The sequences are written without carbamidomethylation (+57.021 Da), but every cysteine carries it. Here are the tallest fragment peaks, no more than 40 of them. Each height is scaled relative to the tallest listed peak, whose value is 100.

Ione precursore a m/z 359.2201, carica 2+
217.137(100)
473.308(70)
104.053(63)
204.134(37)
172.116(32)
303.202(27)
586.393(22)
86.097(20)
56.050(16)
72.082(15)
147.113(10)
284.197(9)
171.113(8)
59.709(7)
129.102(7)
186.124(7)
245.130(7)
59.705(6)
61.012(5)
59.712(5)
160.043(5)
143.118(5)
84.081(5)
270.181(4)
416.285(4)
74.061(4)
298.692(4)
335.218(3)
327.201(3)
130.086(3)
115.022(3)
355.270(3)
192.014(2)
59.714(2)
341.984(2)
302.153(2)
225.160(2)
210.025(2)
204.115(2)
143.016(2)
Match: MIGLVGK
Probability: 0.99
Formula: C32H60N8O8S; Monoisotopic mass: 716.4255 Da; Cleavages seen: 6 of 6; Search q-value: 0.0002; Measured neutral mass: 716.426 Da
Assignments: 72.08 is V immonium | 84.08 is K-NH3 immonium | 86.10 is L/I immonium | 104.05 is M immonium | 129.10 is y1-H2O | 130.09 is y1-NH3 | 143.12 is int. IG-CO | 147.11 is y1 | 171.11 is int. IG | 186.12 is y2-H2O | 204.13 is y2 | 217.14 is a2 | 245.13 is b2 | 270.18 is int. GLV | 284.20 is int. IGL | 302.15 is b3 | 303.20 is y3 | 327.20 is int. GLVG | 416.29 is y4 | 473.31 is y5 | 586.39 is y6

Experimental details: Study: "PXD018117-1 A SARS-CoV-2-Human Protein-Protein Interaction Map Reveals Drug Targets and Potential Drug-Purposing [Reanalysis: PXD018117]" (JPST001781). Affinity-purification mass spectrometry was used to map physical interactions between 26 SARS-CoV-2 proteins, used as baits, and human host proteins in cultured human cells, to find druggable host factors. Protein digestion was performed with trypsin. Instrument = Q Exactive Plus.